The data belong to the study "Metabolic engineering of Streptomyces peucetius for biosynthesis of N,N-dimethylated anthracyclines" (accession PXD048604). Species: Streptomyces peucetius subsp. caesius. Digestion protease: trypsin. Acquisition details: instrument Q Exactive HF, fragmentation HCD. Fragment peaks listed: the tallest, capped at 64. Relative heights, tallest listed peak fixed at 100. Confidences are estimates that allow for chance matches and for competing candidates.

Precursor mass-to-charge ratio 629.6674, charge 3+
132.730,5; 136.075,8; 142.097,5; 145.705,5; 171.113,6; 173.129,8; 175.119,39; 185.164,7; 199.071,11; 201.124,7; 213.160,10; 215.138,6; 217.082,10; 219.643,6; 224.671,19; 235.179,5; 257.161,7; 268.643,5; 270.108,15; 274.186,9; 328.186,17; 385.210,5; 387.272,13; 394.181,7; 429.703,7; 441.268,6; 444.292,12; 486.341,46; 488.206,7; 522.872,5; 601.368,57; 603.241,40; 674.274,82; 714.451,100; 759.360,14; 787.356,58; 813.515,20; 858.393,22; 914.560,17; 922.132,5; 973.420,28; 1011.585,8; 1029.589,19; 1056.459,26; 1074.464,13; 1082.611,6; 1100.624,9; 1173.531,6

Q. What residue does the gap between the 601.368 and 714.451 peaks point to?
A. Gap 113.083: leucine or isoleucine (L/I), residue mass 113.084.

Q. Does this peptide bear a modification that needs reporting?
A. No modifications to list.

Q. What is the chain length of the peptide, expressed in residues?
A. A total of 17 residues.

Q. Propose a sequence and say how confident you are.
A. RSEDDALADTVLDVIVR
Confidence in the match: 99%

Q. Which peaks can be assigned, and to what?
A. 173.129 -> int. TV-CO | 175.119 -> y1 | 185.164 -> int. VL-CO | 199.071 -> int. SE-H2O | 201.124 -> int. TV | 213.160 -> int. VL | 217.082 -> int. SE | 257.161 -> y2-NH3 | 274.186 -> y2 | 328.186 -> int. VLD | 387.272 -> y3 | 394.181 -> b7^2 | 429.703 -> b8^2 | 441.268 -> int. LDVI | 486.341 -> y4 | 488.206 -> b4 | 601.368 -> y5 | 603.241 -> b5 | 674.274 -> b6 | 714.451 -> y6 | 759.360 -> a7 | 787.356 -> b7 | 813.515 -> y7 | 858.393 -> b8 | 914.560 -> y8 | 973.420 -> b9 | 1011.585 -> y9-H2O | 1029.589 -> y9 | 1056.459 -> b10-H2O | 1074.464 -> b10 | 1082.611 -> y10-H2O | 1100.624 -> y10 | 1173.531 -> b11

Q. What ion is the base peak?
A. The identity of the m/z 714.451 peak is y6: the last 6 residues (LDVIVR), charge 1+.

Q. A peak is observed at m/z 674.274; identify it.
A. That's b6 at m/z 674.274, in other words the first 6 residues (RSEDDA), charge 1+.